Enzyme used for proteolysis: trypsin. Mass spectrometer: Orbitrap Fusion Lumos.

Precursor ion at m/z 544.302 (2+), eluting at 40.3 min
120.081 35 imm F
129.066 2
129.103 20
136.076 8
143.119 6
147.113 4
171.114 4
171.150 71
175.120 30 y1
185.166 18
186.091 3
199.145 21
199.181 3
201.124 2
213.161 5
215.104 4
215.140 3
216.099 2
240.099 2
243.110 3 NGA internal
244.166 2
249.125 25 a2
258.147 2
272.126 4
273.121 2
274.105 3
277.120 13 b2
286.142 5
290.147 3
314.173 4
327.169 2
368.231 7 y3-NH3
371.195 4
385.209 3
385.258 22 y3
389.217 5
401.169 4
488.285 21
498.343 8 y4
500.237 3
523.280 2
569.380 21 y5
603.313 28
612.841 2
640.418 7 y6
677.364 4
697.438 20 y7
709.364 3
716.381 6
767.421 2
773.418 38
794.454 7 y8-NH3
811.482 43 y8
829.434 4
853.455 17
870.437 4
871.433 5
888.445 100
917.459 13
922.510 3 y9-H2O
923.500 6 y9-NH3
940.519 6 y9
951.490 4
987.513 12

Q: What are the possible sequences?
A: FENGAAIPIR (99%)

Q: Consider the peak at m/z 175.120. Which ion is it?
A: The peak at m/z 175.120 is y1: the last residue (R), charge 1+.

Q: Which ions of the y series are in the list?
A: y1, y3, y4, y5, y6, y7, y8 and y9.

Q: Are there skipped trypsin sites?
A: Count: 0.

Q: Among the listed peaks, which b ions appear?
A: b2.